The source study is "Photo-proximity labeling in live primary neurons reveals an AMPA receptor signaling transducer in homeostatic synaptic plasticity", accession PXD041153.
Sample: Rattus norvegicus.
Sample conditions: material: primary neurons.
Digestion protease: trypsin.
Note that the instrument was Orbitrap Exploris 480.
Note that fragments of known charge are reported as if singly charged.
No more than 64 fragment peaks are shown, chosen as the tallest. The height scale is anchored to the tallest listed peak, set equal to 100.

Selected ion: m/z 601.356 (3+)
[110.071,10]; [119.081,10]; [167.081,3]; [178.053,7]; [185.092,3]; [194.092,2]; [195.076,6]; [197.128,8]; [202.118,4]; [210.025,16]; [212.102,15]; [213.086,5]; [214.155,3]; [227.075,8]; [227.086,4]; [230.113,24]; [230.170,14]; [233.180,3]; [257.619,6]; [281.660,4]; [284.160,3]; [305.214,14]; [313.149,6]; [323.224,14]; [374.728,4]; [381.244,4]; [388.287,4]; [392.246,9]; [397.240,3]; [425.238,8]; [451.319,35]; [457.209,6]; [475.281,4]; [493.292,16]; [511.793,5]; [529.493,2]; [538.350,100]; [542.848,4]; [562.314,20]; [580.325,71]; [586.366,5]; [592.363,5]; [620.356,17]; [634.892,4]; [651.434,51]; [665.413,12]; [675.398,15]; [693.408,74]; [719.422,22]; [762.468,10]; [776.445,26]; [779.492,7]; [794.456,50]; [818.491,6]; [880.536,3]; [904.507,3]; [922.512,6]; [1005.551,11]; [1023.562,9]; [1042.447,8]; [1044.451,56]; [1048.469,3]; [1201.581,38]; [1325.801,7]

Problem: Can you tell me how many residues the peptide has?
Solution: 11 residues.

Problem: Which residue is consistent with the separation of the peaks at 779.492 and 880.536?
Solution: With a residue mass of 101.048, threonine (T) matches the gap of 101.044.

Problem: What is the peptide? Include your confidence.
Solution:
1. (tmtpro)-STSITQTQLSK(tmtpro) (confidence 0.99)

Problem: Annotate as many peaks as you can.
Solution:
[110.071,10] n/a; [119.081,10] n/a; [167.081,3] n/a; [178.053,7] n/a; [185.092,3] n/a; [194.092,2] n/a; [195.076,6] n/a; [197.128,8] n/a; [202.118,4] int. TQ-CO; [210.025,16] n/a; [212.102,15] int. TQ-H2O; [213.086,5] n/a; [214.155,3] n/a; [227.075,8] n/a; [227.086,4] n/a; [230.113,24] int. TQ; [230.170,14] n/a; [233.180,3] n/a; [257.619,6] n/a; [281.660,4] n/a; [284.160,3] n/a; [305.214,14] tag ion; [313.149,6] n/a; [323.224,14] n/a; [374.728,4] n/a; [381.244,4] y4-H2O^2; [388.287,4] n/a; [392.246,9] b1; [397.240,3] n/a; [425.238,8] n/a; [451.319,35] y1; [457.209,6] n/a; [475.281,4] b2-H2O; [493.292,16] b2; [511.793,5] n/a; [529.493,2] n/a; [538.350,100] y2; [542.848,4] n/a; [562.314,20] b3-H2O; [580.325,71] b3; [586.366,5] n/a; [592.363,5] n/a; [620.356,17] n/a; [634.892,4] n/a; [651.434,51] y3; [665.413,12] a4; [675.398,15] b4-H2O; [693.408,74] b4; [719.422,22] n/a; [762.468,10] y4-NH3; [776.445,26] b5-H2O; [779.492,7] y4; [794.456,50] b5; [818.491,6] n/a; [880.536,3] y5; [904.507,3] b6-H2O; [922.512,6] b6; [1005.551,11] b7-H2O; [1023.562,9] b7; [1042.447,8] n/a; [1044.451,56] n/a; [1048.469,3] n/a; [1201.581,38] n/a; [1325.801,7] n/a